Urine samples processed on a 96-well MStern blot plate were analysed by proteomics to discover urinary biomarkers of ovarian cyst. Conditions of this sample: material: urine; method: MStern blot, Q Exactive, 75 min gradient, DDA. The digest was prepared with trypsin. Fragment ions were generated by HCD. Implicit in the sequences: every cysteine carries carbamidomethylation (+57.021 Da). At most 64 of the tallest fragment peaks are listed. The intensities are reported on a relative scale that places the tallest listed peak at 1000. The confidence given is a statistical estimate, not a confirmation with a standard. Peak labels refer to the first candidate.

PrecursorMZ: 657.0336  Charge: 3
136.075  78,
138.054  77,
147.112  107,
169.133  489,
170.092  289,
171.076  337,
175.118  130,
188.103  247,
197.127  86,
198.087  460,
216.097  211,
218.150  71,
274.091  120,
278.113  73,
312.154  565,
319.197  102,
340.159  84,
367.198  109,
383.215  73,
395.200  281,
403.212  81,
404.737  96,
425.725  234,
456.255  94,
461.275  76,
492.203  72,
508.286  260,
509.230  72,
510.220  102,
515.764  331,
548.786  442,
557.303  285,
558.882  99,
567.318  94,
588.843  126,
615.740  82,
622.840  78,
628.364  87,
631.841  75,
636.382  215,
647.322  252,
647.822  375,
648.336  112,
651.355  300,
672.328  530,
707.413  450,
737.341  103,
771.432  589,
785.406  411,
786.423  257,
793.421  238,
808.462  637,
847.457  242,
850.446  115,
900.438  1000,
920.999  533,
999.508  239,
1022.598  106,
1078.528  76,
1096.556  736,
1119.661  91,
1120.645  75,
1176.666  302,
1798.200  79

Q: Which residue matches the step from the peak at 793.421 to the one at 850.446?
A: Here the gap is 57.025, a match for glycine (G) with its residue mass of 57.021.

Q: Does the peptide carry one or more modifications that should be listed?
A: None.

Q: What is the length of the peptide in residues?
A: 17 residues.

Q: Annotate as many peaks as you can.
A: y1 175.118, y3 395.200, y4 508.286, y5 636.382, y6 707.413, y7 808.462, y7(2+) 404.737, y8(2+) 461.275, y9 1022.598, y10 1119.661, y11 1176.666, y11(2+) 588.843, y15(2+) 847.457, y16(2+) 920.999, b6 793.421, b7 850.446, b7(2+) 425.725, b11(2+) 631.841, b9-18(2+) 515.764, b11-18(2+) 622.840, precursor-17(3+) 651.355, immonium Y 136.075

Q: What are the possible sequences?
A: KFSRHHGPTITAKLYGR (prob. 99%)

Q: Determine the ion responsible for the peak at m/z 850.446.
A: The m/z 850.446 peak is b7, meaning the first 7 residues (KFSRHHG), charge 1+.

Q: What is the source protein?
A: Protein AMBP (AMBP, P02760), residues 137 to 153.

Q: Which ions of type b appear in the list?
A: b6, b7 and b11.

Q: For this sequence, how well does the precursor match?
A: Calculated m/z 657.0341 implies an error of -0.8 ppm.